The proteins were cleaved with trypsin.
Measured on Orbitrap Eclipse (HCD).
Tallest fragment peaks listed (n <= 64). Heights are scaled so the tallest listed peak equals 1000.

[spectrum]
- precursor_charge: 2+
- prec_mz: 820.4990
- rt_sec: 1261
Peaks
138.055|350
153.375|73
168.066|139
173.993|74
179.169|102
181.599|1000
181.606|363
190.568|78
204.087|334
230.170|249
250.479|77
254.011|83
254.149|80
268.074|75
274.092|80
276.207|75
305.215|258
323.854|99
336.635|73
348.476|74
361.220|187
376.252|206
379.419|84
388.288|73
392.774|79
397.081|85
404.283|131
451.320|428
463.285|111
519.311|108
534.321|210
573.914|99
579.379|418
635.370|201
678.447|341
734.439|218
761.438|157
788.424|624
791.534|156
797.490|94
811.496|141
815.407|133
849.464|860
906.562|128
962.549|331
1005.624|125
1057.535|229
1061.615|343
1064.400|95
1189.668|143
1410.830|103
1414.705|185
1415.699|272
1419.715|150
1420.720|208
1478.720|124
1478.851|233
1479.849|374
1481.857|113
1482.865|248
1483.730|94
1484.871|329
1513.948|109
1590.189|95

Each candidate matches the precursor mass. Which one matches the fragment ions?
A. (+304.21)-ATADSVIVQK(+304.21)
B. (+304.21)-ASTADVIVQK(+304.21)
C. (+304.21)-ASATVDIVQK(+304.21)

C. The counts of b and y ions that match are 9 for A, 12 for B and 15 for C.

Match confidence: very strong
Labelled peaks: 305.22 -> cleaved tag, 376.25 -> b1, 451.32 -> y1, 463.29 -> b2, 534.32 -> b3, 579.38 -> y2, 635.37 -> b4, 678.45 -> y3, 734.44 -> b5, 791.53 -> y4, 811.50 -> p-18(2+), 849.46 -> b6, 906.56 -> y5, 962.55 -> b7, 1005.62 -> y6, 1061.62 -> b8, 1189.67 -> b9